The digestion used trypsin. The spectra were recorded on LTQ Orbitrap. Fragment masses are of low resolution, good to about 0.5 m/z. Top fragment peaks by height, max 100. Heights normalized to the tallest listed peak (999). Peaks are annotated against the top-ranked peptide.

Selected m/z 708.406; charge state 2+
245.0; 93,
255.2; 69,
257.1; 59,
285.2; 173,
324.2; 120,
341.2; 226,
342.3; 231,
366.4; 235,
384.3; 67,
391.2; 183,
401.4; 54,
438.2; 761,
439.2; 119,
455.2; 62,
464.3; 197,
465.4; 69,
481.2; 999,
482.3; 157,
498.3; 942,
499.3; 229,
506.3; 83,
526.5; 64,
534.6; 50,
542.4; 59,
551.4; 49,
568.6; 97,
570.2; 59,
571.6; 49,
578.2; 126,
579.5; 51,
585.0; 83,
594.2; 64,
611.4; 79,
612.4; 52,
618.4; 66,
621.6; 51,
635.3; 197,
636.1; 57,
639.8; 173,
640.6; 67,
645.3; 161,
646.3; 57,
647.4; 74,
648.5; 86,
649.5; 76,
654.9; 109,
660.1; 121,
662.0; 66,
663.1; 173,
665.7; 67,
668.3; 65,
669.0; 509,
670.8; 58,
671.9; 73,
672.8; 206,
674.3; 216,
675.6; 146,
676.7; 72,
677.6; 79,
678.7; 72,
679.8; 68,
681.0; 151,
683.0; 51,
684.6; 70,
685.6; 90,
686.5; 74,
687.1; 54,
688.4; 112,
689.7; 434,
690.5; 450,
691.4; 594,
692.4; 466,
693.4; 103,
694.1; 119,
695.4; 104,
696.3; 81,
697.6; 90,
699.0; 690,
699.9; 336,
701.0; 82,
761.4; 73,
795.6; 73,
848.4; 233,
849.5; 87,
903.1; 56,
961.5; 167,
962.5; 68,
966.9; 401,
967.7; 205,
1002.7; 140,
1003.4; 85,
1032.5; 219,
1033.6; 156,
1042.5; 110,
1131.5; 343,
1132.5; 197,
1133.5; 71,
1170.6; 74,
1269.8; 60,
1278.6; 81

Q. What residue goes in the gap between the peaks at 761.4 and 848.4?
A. Here the gap is 87.0, a match for serine (S) with its residue mass of 87.0.

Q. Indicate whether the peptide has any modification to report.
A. No, there is none to report.

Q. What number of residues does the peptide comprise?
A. It has 13 residues.

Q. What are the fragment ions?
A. 660.1 (y6+), 761.4 (y7+ +T), 848.4 (y8+ +S), 961.5 (y9+ +L), 481.2 (y9++), 1032.5 (y10+ +A), 1131.5 (y11+ +V), 1278.6 (y12+ +F), 639.8 (y12++), 285.2 (b2+ +HF), 384.3 (b3+ +V), 455.2 (b4+ +A), 1042.5 (b10+), 1170.6 (b11+ +K), 1269.8 (b12+ +V), 257.1 (a2+), 699.0 (precursor-H2O++), 849.5 (y8+ isotope), 962.5 (y9+ isotope), 1033.6 (y10+ isotope), 1132.5 (y11+ isotope)

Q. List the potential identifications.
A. HFVALSTNTAKVK
Assignment confidence: very high
Alternative assignments: none found